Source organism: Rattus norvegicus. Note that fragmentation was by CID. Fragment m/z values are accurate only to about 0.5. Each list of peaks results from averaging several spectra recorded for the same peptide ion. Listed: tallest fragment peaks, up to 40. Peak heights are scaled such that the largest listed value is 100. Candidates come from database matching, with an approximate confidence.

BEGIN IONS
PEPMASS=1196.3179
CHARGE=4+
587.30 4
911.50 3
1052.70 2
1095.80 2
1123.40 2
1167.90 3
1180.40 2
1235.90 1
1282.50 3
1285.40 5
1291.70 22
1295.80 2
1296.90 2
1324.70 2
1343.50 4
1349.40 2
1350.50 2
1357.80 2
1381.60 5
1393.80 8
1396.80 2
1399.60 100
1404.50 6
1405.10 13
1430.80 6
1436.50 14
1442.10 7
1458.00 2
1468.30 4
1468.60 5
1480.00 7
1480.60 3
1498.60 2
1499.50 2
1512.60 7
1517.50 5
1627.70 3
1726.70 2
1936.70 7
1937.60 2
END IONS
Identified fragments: y10+ = 1282.50, y12+ +TD = 1498.60, y13+ +E = 1627.70, y33++ = 1936.70, y33+++ = 1291.70, y35+++ +GV = 1343.50, y37+++ +PA = 1399.60, y38+++ +Q = 1442.10, y39+++ +L = 1480.00, b5+ = 587.30, b9+ = 911.50, y12-H2O+ = 1480.60, y12+ iso1 = 1499.50
Candidate: VM[Oxidation]VLQPAGVPGQYTYNSPHWGSFHSLSVVETDYDEYAFLFSK
P(correct): 90%
Modifications: oxidation on M2
Monoisotopic mass: 4781.2424 Da
Explained intensity: 61%
Cleavages seen: 8 of 41
Organism: Rattus norvegicus
Residues the ladder does not order: V1-V3, P6-A7, G8-V9, P10-V29, T31-D32, Y33-K42